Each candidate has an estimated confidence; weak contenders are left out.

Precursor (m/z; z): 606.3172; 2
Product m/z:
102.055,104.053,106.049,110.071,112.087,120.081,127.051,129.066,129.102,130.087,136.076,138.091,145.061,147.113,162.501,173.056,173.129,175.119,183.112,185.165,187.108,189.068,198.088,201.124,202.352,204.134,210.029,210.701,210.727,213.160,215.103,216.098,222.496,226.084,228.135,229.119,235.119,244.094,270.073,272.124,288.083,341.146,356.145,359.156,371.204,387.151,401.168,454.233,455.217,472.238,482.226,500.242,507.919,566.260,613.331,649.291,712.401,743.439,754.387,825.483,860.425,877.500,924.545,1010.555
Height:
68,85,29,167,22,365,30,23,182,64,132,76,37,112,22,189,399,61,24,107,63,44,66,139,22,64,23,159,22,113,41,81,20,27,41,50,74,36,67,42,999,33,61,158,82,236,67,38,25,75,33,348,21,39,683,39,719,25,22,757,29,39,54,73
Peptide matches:
1. DGDVLVLEN(-nh3)VR | 75%
Peaks accounted for: 175.12: y1, 371.20: y3, 613.33: y5, 825.48: y7, 924.55: y8, 173.06: b2, 288.08: b3, 387.15: b4, 270.07: b3-H2O, 482.23: b5-H2O, 145.06: a2, 359.16: a4, 185.17: int VL-CO, 187.11: int DV-CO, 213.16: int VL, 215.10: int DV, 272.12: int GDV, 102.06: Imm-E, 112.09: Imm-R-NH3

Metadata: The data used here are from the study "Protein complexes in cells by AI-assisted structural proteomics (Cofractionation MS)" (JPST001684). Taxon: Bacillus subtilis subsp. subtilis str. 168. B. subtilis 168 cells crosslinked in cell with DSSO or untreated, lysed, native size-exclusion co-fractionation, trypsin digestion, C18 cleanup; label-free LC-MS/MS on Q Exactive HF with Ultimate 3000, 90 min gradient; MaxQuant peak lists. Recorded for this sample: strain: 168. The protease here was trypsin.